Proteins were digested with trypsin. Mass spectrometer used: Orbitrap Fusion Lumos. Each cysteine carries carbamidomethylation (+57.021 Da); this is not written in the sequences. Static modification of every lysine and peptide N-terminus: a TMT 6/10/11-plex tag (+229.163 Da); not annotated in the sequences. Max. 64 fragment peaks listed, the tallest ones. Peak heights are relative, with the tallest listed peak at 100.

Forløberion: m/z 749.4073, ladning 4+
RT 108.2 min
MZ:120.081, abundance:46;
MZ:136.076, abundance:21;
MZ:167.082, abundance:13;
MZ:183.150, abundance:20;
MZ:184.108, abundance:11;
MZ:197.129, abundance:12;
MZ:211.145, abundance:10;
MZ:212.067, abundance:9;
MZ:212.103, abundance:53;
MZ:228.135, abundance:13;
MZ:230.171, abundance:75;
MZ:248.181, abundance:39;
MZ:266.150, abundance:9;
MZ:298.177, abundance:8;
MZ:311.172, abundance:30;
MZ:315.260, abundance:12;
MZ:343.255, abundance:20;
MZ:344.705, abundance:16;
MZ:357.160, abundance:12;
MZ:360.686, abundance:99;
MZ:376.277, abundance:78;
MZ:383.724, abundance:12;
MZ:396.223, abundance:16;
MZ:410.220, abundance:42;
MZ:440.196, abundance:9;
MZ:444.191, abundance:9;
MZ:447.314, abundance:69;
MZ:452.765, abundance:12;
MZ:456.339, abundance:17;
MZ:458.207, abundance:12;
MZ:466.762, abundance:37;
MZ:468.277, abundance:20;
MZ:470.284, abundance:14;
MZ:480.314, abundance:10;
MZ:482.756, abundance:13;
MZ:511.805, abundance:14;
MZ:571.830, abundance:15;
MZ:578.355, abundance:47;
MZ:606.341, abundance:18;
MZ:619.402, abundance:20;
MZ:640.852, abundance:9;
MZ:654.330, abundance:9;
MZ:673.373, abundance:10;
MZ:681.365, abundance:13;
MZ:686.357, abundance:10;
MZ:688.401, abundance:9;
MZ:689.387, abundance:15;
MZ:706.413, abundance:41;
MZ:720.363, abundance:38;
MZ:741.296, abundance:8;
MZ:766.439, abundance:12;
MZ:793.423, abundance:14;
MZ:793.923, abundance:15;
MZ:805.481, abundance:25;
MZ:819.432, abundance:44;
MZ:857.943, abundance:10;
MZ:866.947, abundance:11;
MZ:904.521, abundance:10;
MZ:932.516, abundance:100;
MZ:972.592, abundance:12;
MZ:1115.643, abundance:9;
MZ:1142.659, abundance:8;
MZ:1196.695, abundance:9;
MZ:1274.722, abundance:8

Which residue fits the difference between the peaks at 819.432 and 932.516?
A gap of 113.084 fits leucine or isoleucine (L/I), residue mass 113.084.

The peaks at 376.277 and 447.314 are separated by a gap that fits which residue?
A residue mass of 71.037, that of alanine (A), matches the observed gap of 71.037.

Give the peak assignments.
y1 at 376.277, y2 at 447.314, y3 at 578.355, y4 at 706.413, y5 at 805.481, y8 at 1115.643, b2 at 468.277, b4 at 720.363, b4^2 at 360.686, b5 at 819.432, b5^2 at 410.220, b6 at 932.516, b6^2 at 466.762, b8 at 1142.659, b8^2 at 571.830, b13^2 at 866.947, y4-H2O at 688.401, y4-NH3 at 689.387, b9-H2O^2 at 606.341, b10-H2O^2 at 686.357, b12-H2O^2 at 793.423, b13-H2O^2 at 857.943, a6 at 904.521, internal IP-CO at 183.150, internal PN-CO at 184.108, internal IP at 211.145, internal PN at 212.103, internal VQ at 228.135, internal PIS at 298.177, internal PNV at 311.172, internal PISC at 458.207, immonium F at 120.081, cleaved tag at 230.171, b12-H2O^2 13C at 793.923

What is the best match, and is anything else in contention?
THHDVIPISCLTEFPNVVQMAK - confident

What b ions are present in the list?
b2, b4, b5, b6, b8 and b13.

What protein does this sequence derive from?
Rap1 GTPase-activating protein 1 (Rap1gap, A2ALS5), residues 137 to 158.

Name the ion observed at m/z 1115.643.
Peak m/z 1115.643 -> y8: the last 8 residues (PNVVQMAK), charge 1+.

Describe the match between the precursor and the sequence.
Computed m/z 749.4041, giving +4.3 ppm error.